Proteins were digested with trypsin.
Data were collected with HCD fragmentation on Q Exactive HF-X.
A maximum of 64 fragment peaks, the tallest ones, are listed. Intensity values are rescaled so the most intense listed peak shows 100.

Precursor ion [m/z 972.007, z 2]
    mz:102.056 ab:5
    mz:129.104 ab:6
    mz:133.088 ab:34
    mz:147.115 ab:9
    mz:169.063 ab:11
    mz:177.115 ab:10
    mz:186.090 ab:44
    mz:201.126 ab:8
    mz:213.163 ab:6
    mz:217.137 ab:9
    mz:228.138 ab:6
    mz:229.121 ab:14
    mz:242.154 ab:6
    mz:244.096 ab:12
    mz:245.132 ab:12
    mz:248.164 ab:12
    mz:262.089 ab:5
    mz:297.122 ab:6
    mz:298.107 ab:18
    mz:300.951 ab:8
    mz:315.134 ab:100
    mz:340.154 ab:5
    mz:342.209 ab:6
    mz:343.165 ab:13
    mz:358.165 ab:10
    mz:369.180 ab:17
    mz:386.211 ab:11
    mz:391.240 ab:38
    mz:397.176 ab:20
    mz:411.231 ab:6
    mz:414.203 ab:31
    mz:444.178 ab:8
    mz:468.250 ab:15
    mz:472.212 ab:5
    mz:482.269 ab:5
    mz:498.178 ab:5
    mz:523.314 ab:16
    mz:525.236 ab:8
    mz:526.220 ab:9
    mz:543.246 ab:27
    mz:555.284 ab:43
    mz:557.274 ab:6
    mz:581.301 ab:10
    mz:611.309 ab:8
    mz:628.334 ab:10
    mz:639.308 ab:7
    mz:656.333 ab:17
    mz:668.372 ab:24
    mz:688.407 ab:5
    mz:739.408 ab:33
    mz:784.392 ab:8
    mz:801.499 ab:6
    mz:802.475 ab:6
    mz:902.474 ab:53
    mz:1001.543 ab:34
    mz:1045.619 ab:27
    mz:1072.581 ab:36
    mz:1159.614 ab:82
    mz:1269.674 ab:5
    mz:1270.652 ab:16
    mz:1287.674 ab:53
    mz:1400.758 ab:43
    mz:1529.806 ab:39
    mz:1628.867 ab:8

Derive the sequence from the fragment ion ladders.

The uncharged mass of the precursor at m/z 972.007 (2+) is 1941.999 Da.

Starting from water plus a proton (19.018), the y series reads from the C-terminus:
y1 147.115: +128.097 = K
y2 248.164: +101.049 = T
y3 411.231: +163.067 = Y
y4 468.250: +57.019 = G
y5 555.284: +87.034 = S
y6 668.372: +113.088 = L/I
y7 739.408: +71.036 = A
y8 902.474: +163.066 = Y
y9 1001.543: +99.069 = V
y10 1072.581: +71.038 = A
y11 1159.614: +87.033 = S
y12 1287.674: +128.060 = Q
y13 1400.758: +113.084 = L/I
y14 1529.806: +129.048 = E
y15 1628.867: +99.061 = V
Going from the last y ion to the whole peptide (MH+): 314.14 = a gap consistent with Q + W

b-ion ladder, read starting at the N-terminus, from a single proton (1.007):
b2 186.090: +185.083 = a gap consistent with A + N, or G + Q
b3 315.134: +129.044 = E
b4 414.203: +99.069 = V
b5 543.246: +129.043 = E
b6 656.333: +113.087 = L/I
b7 784.392: +128.059 = Q

The steps fix [185.083 Da]EVELQSAVYALSGYTK, where a mass stands for residues that they leave open. I and L are not distinguished.

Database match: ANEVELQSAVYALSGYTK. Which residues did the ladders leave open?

185.083 Da is AN, whose residues add up to 185.080.
The peptide's calculated mass is 1941.968 Da.

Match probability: 99%
Ion assignments: 315.134 b3, 1159.614 y11, 902.474 y8, 1287.674 y12, 186.090 b2, 1400.758 y13, 555.284 y5, 1529.806 y14, 1072.581 y10, 1001.543 y9, 739.408 y7, 414.203 b4, 543.246 b5, 668.372 y6, 397.176 b4-NH3, 298.107 b3-NH3, 656.333 b6, 1270.652 y12-NH3, 468.250 y4, 229.121 int. EV, 343.165 int. NEV, 244.096 int. NE, 248.164 y2, 386.211 a4, 169.063 b2-NH3, 358.165 int. EVE, 628.334 a6, 526.220 b5-NH3, 147.115 y1, 201.126 int. LS, 1628.867 y15, 784.392 b7, 525.236 b5-H2O, 639.308 b6-NH3, 129.104 y1-H2O, 242.154 int. LQ, 297.122 b3-H2O, 342.209 int. VEL, 411.231 y3, 340.154 int. EVE-H2O, 102.056 imm E, 472.212 int. NEVE, 1269.674 y12-H2O